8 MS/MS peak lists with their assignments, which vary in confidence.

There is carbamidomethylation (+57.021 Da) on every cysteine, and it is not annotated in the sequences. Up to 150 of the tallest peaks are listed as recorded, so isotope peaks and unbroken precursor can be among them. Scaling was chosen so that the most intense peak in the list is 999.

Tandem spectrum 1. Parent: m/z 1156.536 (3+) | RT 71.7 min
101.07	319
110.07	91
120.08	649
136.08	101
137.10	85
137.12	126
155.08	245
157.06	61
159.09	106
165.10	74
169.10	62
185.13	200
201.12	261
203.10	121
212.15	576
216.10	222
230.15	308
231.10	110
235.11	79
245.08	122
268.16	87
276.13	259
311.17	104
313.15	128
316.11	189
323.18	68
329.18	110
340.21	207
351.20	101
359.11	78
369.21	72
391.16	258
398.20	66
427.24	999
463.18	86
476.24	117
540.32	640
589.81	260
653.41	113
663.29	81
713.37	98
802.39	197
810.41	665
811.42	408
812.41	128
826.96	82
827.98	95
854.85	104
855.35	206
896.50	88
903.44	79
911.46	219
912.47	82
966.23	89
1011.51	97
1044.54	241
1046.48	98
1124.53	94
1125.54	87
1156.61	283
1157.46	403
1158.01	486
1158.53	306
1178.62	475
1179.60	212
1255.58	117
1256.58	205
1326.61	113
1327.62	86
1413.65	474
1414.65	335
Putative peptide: FQDLSEGSSISQLSFAEDISADEDDQILSQGK[+8.0142] (strong)
Modifications: a heavy SILAC label on K32
Calculated monoisotopic mass: 3466.5991 Da
Protein: Ribosomal RNA processing protein 1 homolog B (RRP1B, Q14684)
Taxon: Homo sapiens
Neutral mass: 3466.586 Da
Stretches of unproven order: F1-Q2, L4-I19, D22-E23, D25-Q26, G31-K32
Ion assignments:
427.24 y4
120.08 immonium F
540.32 y5
212.15 y2
1413.65 y13
1414.65 y13 isotope
101.07 immonium Q
276.13 b2
391.16 b3
340.21 y3
316.11 int(AED)
137.12 y1-18
1255.58 y11
653.41 y6
1326.61 y12
329.18 int(ISQ)
311.17 int(ISQ-18)
1046.48 b10-18
1011.51 y9
896.50 y8
463.18 int(FAED)
1327.62 y12 isotope
323.18 y3-17

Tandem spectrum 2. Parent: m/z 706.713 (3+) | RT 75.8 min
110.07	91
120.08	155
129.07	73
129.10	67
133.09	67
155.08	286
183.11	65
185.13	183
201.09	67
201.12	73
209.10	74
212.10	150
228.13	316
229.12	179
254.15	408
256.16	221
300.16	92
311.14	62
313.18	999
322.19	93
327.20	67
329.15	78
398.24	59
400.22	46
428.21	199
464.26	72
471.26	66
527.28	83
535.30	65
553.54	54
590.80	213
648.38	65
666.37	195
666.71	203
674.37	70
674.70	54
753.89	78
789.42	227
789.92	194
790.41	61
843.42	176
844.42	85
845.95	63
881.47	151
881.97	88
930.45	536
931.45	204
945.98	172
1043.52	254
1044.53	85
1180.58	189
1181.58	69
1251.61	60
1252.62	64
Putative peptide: GAVEALAAALAHISGATSVDQR[+10.0083] (very strong)
Modifications: a heavy SILAC label on R22
Calculated monoisotopic mass: 2117.1104 Da
Protein: Nucleolar RNA helicase 2 (DDX21, Q9NR30)
Taxon: Homo sapiens
Neutral mass: 2117.117 Da
Stretches of unproven order: G1-A2, A8-L10, G15-S18
Ion assignments:
313.18 y2
930.45 y9
228.13 b3
1043.52 y10
789.42 y16^2+
256.16 int(ALA)
590.80 y11^2+
931.45 y9 isotope
428.21 b5
789.92 y16^2+ isotope
1180.58 y11
185.13 y1
229.12 int(VE)
843.42 y8
945.98 y19^2+
881.47 y18^2+
322.19 int(LAH)
300.16 int(AVE)
110.07 immonium H
881.97 y18^2+ isotope
844.42 y8 isotope
1044.53 y10 isotope
527.28 y4
753.89 y15^2+
209.10 int(AH)
129.07 b2
201.12 int(IS)
1181.58 y11 isotope
327.20 int(ALAA)
201.09 int(EA)
183.11 int(IS-18)
1252.62 y12 isotope
845.95 b19^2+
1251.61 y12
400.22 a5

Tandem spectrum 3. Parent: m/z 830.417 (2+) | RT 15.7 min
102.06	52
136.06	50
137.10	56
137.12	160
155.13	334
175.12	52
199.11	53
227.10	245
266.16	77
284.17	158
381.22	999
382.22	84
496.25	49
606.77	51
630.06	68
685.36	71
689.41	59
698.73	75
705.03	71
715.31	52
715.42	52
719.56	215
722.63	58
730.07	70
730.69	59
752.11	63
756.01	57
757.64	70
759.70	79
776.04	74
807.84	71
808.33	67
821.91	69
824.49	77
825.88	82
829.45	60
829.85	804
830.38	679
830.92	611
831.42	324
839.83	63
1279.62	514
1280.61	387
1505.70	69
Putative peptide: ER[+10.0083]LPTTAQQEDPEK[+8.0142] (moderate)
Neutral mass: 1658.819 Da
Ion assignments:
381.22 y3
1279.62 b11
155.13 y1
227.10 int(PE)
137.12 y1-18
284.17 y2
382.22 y3 isotope
266.16 y2-18
1505.70 b13
199.11 int(PT)
102.06 a1
496.25 y4

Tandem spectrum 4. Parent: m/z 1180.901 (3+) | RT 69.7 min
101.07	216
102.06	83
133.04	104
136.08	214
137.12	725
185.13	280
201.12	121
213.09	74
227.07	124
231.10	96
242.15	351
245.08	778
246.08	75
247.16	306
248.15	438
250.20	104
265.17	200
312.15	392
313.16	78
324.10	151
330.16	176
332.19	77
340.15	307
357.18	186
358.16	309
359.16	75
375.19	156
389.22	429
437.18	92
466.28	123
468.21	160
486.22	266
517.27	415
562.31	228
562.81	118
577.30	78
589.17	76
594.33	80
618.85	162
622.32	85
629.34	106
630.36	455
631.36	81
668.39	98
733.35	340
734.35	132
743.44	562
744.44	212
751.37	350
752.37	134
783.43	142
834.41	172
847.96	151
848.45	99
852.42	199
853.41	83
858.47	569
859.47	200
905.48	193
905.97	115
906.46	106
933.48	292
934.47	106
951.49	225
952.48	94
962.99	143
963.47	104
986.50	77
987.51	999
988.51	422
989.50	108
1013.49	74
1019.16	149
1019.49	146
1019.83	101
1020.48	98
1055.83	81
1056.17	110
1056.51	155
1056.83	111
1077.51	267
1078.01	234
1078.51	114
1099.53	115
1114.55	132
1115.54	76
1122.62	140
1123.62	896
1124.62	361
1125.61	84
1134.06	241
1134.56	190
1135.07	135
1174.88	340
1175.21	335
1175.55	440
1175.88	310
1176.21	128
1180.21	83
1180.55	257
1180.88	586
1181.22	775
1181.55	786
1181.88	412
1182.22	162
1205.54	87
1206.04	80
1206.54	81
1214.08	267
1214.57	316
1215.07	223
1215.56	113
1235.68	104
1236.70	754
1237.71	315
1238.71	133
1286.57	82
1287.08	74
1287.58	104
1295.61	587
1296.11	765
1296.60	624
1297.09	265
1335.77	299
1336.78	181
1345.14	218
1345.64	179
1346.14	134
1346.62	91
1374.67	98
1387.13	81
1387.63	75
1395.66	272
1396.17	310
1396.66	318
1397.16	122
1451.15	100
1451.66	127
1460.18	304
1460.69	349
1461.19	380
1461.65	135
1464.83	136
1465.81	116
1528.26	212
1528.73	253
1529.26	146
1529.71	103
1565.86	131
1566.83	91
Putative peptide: EDIQK[+8.0142]ETVYCLNDDDETEVLK[+8.0142]EDIIQGFR[+10.0083] (very strong)
Modifications: a heavy SILAC label on K5, a heavy SILAC label on K21 and a heavy SILAC label on R29
Calculated monoisotopic mass: 3539.6824 Da
Protein: X-ray repair cross-complementing protein 5 (XRCC5, P13010)
Taxon: Homo sapiens
Neutral mass: 3539.681 Da
Stretches of unproven order: E1-D2, N12-D13
Ion assignments:
987.51 y8
1123.62 y9
245.08 b2
1296.11 y21^2+ isotope
1236.70 y10
1296.60 y21^2+ 2nd isotope
1295.61 y21^2+
858.47 y7
743.44 y6
630.36 y5
389.22 y3
988.51 y8 isotope
517.27 y4
1461.19 y24^2+ 2nd isotope
1124.62 y9 isotope
242.15 int(IQ)
751.37 b6
1460.69 y24^2+ isotope
733.35 b6-18
1396.66 y23^2+ 2nd isotope
1214.57 y20^2+ isotope
1237.71 y10 isotope
1396.17 y23^2+ isotope
358.16 b3
340.15 b3-18
1460.18 y24^2+
1335.77 y11
933.48 b8-18
185.13 y1
1395.66 y23^2+
1077.51 y18^2+
1214.08 y20^2+
486.22 b4
1297.09 y21^2+ 3rd isotope
1134.06 y19^2+
1078.01 y18^2+ isotope
562.31 y9^2+
951.49 b8
1215.07 y20^2+ 2nd isotope
1345.14 y22^2+
101.07 immonium Q
136.08 immonium Y
744.44 y6 isotope
859.47 y7 isotope
265.17 int(QK[+8.0142])
852.42 b7
905.48 y15^2+
1134.56 y19^2+ isotope
357.18 int(DIQ)
1336.78 y11 isotope
1345.64 y22^2+ isotope
330.16 a3
834.41 b7-18
618.85 y10^2+
468.21 b4-18
324.10 int(YC)
847.96 y14^2+
962.99 y16^2+
783.43 y13^2+
1464.83 y12
1135.07 y19^2+ 2nd isotope
1346.14 y22^2+ 2nd isotope
752.37 b6 isotope
1238.71 y10 2nd isotope
734.35 b6-18 isotope
1114.55 b9
1565.86 y13
227.07 b2-18
466.28 int(K[+8.0142]ETV)
1397.16 y23^2+ 3rd isotope
201.12 int(TV)
562.81 y9^2+ isotope
905.97 y15^2+ isotope
1078.51 y18^2+ 2nd isotope
934.47 b8-17
133.04 immonium C(cam)
250.20 int(LK[+8.0142])
848.45 y14^2+ isotope
668.39 y11^2+
231.10 int(ET)
437.18 int(YCL)
622.32 b5
102.06 a1
631.36 y5 isotope
594.33 a5
332.19 y2
359.16 b3 isotope
246.08 b2 isotope
213.09 int(ET-18)

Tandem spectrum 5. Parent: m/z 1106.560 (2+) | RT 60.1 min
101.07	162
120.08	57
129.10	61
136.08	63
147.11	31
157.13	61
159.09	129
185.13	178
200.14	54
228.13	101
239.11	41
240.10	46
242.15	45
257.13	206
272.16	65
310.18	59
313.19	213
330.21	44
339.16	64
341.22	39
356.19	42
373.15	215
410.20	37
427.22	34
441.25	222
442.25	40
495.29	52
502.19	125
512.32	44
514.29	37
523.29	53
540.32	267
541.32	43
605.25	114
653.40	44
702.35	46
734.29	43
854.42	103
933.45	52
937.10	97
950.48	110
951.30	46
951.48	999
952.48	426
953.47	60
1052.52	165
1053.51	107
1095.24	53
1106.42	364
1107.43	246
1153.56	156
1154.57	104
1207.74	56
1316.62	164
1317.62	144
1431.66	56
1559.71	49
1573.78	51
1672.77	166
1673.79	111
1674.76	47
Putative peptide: ALQQVIQDYTTPPNEELSR[+10.0083] (very strong)
Modifications: a heavy SILAC label on R19
Calculated monoisotopic mass: 2211.1047 Da
Protein: Translation initiation factor eIF2B subunit delta (EIF2B4, Q9UI10)
Taxon: Homo sapiens
Neutral mass: 2211.105 Da
Stretches of unproven order: A1-L2, P13-E15, E16-L17, S18-R19
Ion assignments:
951.48 y8
952.48 y8 isotope
540.32 b5
441.25 b4
313.19 b3
257.13 int(QQ)
185.13 b2
1052.52 y9
1316.62 y11
101.07 immonium Q
1153.56 y10
1317.62 y11 isotope
950.48 y16^2+
1053.51 y9 isotope
1154.57 y10 isotope
854.42 y7
228.13 int(QV)
272.16 y2
136.08 immonium Y
157.13 a2
1431.66 y12
200.14 int(QV-28)
523.29 b5-17
933.45 y8-18
1559.71 y13
242.15 int(LQ)
653.40 b6
541.32 b5 isotope
356.19 int(QQV)
442.25 b4 isotope
341.22 int(QVI)
410.20 int(TPPN)
514.29 y4

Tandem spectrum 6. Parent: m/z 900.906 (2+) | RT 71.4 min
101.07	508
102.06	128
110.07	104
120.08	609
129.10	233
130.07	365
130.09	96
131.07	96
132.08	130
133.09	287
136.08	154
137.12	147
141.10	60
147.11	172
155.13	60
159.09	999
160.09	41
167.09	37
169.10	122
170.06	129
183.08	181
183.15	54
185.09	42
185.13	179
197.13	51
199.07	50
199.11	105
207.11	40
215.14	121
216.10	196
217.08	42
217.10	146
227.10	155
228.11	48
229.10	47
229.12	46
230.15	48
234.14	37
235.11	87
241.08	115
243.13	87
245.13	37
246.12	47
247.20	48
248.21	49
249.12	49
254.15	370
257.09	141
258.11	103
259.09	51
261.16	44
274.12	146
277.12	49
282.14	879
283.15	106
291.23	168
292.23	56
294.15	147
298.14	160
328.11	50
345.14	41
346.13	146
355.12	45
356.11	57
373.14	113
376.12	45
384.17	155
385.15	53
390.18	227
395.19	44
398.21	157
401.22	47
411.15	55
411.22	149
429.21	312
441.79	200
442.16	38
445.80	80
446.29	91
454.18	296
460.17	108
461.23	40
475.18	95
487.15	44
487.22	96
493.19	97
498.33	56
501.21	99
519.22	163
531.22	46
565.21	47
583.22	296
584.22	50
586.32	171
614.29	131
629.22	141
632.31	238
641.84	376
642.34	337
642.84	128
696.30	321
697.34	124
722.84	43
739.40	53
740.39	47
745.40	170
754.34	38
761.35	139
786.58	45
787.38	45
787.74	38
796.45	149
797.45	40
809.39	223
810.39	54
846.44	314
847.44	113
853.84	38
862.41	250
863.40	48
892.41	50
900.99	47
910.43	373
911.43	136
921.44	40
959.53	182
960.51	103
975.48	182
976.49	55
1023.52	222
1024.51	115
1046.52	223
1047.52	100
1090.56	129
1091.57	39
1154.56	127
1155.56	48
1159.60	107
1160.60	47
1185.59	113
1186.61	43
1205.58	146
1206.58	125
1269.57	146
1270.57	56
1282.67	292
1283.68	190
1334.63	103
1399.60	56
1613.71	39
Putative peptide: WSQEDMLTLLECM[+15.9949]K selected as M+1 (very strong)
Modifications: oxidation on M13
Calculated monoisotopic mass: 1798.7940 Da
Protein: Nucleolar transcription factor 1 (UBTF, P17480)
Taxon: Homo sapiens
Neutral mass: 1799.797 Da (M+1 peak)
Stretches of unproven order: Q3-E4
Ion assignments:
159.09 immonium W
101.07 immonium Q
910.43 y7
696.30 y5
846.44 y7-64
454.18 y3
583.22 y4
632.31 y5-64
129.10 y1-18
390.18 y3-64
809.39 y6
1023.52 y8
959.53 y8-64
147.11 y1
519.22 y4-64
384.17 b3-18
294.15 y2
274.12 b2
1205.58 y10-64
1269.57 y10
629.22 b5-17
911.43 y7 isotope
1090.56 y9-64
102.06 immonium E
1154.56 y9
1206.58 y10-64 isotope
1024.51 y8 isotope
373.14 int(QED)
847.44 y7-64 isotope
460.17 int(SQED)
1334.63 y11-64
130.09 y1-17
1270.57 y10 isotope
810.39 y6 isotope
385.15 b3-17
892.41 y7-18
584.22 y4 isotope
277.12 y2-17
1155.56 y9 isotope
230.15 y2-64
246.12 a2
565.21 y4-18
531.22 b4
376.12 int(EDM)
355.12 int(QED-18)
345.14 int(SQE)
160.09 immonium W isotope
1091.57 y9-64 isotope
1613.71 y13

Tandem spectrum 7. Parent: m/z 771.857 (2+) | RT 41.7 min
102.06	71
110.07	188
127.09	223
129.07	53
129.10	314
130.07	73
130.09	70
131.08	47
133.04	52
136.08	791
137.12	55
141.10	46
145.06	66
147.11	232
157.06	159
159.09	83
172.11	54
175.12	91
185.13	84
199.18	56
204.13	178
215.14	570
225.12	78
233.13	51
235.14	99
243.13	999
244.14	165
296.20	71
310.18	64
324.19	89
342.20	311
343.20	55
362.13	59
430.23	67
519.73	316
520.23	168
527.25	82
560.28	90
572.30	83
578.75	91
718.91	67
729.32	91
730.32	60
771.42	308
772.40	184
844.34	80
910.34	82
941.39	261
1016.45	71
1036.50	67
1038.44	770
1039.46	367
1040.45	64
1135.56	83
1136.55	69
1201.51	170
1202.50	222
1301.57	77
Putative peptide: ELVYPPDYNPEGK plus a sodium ion in place of a proton (+21.982 Da), site not determined (strong)
Protein: X-ray repair cross-complementing protein 6 (XRCC6, P12956)
Taxon: Homo sapiens
Neutral mass: 1541.699 Da
Ion assignments:
243.13 b2
136.08 immonium Y
1038.44 y9
215.14 a2
519.73 y9^2+
129.10 y1-18
342.20 b3
941.39 y8
147.11 y1
204.13 y2
1201.51 y10
520.23 y9^2+ isotope
244.14 b2 isotope
729.32 y6
324.19 b3-18
844.34 y7
225.12 b2-18
102.06 a1
130.09 y1-17
730.32 y6 isotope
343.20 b3 isotope

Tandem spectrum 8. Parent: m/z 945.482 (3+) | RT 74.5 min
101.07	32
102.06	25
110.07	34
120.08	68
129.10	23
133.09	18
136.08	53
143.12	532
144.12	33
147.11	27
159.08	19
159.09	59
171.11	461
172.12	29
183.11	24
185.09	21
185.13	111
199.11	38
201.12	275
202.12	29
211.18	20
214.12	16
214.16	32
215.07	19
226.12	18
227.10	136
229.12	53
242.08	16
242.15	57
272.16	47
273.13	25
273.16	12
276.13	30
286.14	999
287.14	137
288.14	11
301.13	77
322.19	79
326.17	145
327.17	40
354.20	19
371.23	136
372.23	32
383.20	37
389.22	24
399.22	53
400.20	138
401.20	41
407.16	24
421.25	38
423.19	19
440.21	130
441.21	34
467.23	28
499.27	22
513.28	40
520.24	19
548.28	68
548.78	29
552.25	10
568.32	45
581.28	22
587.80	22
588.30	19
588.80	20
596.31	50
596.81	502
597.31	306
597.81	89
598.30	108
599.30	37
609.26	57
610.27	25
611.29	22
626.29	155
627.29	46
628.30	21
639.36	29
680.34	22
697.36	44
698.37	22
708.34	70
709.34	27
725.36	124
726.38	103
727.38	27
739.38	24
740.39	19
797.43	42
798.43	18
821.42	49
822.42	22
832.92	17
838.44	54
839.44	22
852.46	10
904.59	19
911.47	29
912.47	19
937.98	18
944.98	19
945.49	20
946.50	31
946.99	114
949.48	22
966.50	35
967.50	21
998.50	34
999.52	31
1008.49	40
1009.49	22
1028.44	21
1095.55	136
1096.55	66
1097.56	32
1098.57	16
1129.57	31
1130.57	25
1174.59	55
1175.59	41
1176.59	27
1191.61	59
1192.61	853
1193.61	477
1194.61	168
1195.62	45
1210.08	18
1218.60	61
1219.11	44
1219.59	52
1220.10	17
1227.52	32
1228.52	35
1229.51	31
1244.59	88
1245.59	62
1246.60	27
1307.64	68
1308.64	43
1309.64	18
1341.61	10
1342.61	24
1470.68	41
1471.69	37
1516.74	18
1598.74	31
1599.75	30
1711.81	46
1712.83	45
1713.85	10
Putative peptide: GIDIPEVNWVLQYDPPSNASAFVHR[+10.0083] (strong)
Modifications: a heavy SILAC label on R25
Calculated monoisotopic mass: 2833.4063 Da
Protein: ATP-dependent RNA helicase DDX55 (DDX55, Q8NHQ9)
Taxon: Homo sapiens
Neutral mass: 2833.424 Da
Stretches of unproven order: G1-I2, P5-L11, Q12-Y13
Ion assignments:
286.14 b3
1192.61 y11
143.12 a2
596.81 y11^2+
1193.61 y11 isotope
171.11 b2
597.31 y11^2+ isotope
201.12 int(ID-28)
1194.61 y11 2nd isotope
626.29 int(PEVNW)
326.17 int(DIP)
400.20 int(VNW)
287.14 b3 isotope
1095.55 y10
371.23 a4
227.10 int(PE)
440.21 int(PEVN)
725.36 int(PEVNWV)
185.13 y1
726.38 y6
597.81 y11^2+ 2nd isotope
322.19 y2
301.13 int(NW)
548.28 y10^2+
1307.64 y12
120.08 immonium F
1096.55 y10 isotope
1218.60 y21^2+
159.09 immonium W
242.15 int(LQ)
1174.59 y11-18
399.22 b4
229.12 int(ID)
136.08 immonium Y
627.29 int(PEVNW) isotope
568.32 y4
1195.62 y11 3rd isotope
1219.11 y21^2+ isotope
1308.64 y12 isotope
797.43 y7
401.20 int(VNW) isotope
1175.59 y11-18 isotope
513.28 int(NWVL)
421.25 y3
199.11 int(PE-28)
998.50 y9
110.07 immonium H
144.12 a2 isotope
101.07 immonium Q
1097.56 y10 2nd isotope
372.23 a4 isotope
214.16 int(LQ-28)
1598.74 y14
1599.75 y14 isotope
548.78 y10^2+ isotope
911.47 y8
639.36 y5
172.12 b2 isotope
202.12 int(ID-28) isotope
467.23 int(PPSNA)
1176.59 y11-18 2nd isotope
727.38 y6 isotope
273.13 int(NW-28)
102.06 immonium E
407.16 int(QYD)
499.27 int(VNWV)
587.80 y11-18^2+
628.30 int(PEVNW) 2nd isotope
185.09 int(PS)
588.80 y11-18^2+ 2nd isotope
159.08 int(AS)
912.47 y8 isotope
520.24 int(LQYD)
588.30 y11-18^2+ isotope
1309.64 y12 2nd isotope
798.43 y7 isotope
1210.08 y21-17^2+
1098.57 y10 3rd isotope
214.12 int(VN)
288.14 b3 2nd isotope

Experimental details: The biological material was derived from Homo sapiens. The study seeks nuclear proteins that bind specifically to nucleosomes carrying H2A lysine 119 monoubiquitination. Immobilised unmodified H2A or H2AK119ub1 mononucleosomes were incubated with SILAC light or heavy 293T nuclear extracts, and the pull-downs were combined and analysed in forward and label-swapped reverse experiments, each in duplicate. Protein digestion was performed with trypsin. Acquisition details: instrument Q Exactive, fragmentation HCD.